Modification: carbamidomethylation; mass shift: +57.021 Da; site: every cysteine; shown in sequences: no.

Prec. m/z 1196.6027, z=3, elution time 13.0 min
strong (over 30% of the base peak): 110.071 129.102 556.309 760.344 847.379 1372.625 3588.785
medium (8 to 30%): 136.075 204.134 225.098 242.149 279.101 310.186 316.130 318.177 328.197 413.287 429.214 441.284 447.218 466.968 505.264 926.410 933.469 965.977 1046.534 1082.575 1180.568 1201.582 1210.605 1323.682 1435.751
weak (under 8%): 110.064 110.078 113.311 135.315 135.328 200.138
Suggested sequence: KAQLDYVDLYLIHSPMSLKPGEELSPTDENGK
Match probability: 0.90
Modifications: none; Monoisotopic mass: 3586.7865 Da; Error: -0.1 ppm; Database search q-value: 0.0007; Order taken from the database: K1-A2, Y6-D8, L9-K19, P20-L24, P26-D28, G31-K32
Annotated peaks:
110.071: imm(H)
129.102: y1-18
136.075: imm(Y)
200.138: b2
204.134: y2
225.098: int HS
242.149: int QL
310.186: b3-18
316.130: int SPM
318.177: y3
328.197: b3
413.287: a4
429.214: y4-18
441.284: b4
447.218: y4
505.264: int DLYL
556.309: b5
760.344: y7
847.379: y8
933.469: b8
1372.625: y13

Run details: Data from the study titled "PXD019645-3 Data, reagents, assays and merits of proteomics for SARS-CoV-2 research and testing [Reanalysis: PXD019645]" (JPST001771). Recorded for this sample: material: cells. enzyme=trypsin. Recorded on Orbitrap Fusion Lumos.